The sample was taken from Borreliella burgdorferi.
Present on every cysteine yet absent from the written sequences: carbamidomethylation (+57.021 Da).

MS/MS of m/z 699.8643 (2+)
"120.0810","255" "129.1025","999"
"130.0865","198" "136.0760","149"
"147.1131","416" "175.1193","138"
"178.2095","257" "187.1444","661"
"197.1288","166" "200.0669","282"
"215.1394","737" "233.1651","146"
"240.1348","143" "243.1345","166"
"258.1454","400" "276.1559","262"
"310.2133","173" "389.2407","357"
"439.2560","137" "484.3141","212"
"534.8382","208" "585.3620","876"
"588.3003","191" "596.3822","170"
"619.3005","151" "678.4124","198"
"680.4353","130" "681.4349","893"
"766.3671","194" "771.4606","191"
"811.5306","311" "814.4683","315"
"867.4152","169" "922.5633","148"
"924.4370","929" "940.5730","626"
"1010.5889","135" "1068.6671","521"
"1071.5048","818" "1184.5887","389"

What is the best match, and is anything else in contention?
TLLFGTFCNLGR
Estimated confidence: 0.99

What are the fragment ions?
y1 175.1193, y5 619.3005, y6 766.3671, y7 867.4152, y8 924.4370, y9 1071.5048, y10 1184.5887, b2 215.1394, b2-H2O 197.1288, b3-H2O 310.2133, a2 187.1444, imm. F 120.0810

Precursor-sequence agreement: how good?
With a calculated m/z of 699.8636, the error comes to +1.1 ppm.